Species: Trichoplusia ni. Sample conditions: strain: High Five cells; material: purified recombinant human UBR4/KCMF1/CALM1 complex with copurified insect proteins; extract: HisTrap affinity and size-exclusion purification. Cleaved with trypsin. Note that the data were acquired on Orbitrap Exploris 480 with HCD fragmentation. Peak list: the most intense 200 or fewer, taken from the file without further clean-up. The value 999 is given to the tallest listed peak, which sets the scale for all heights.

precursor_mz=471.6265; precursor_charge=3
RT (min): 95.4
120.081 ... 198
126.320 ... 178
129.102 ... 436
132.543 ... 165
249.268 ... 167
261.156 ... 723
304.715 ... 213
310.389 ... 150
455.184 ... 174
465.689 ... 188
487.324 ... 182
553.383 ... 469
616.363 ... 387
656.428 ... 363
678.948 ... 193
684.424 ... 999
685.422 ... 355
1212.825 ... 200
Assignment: VLRLAMIELINK
Confidence in the match: 90%
Close rivals: none in contention
Mods: none; Chemical formula: C64H117N17O16S; Calculated monoisotopic mass: 1411.8585 Da; Error: -0.6 ppm; Cleavages seen: 5 of 11; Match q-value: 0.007; Residues whose order the peaks leave open: V1-A5, N11-K12
Ions assigned: y2+ = 261.156, y4+ = 487.324, y5+ = 616.363, b5+ = 553.383, b6+ = 684.424, y1-H2O+ = 129.102, a6+ = 656.428, b6+ isotope = 685.422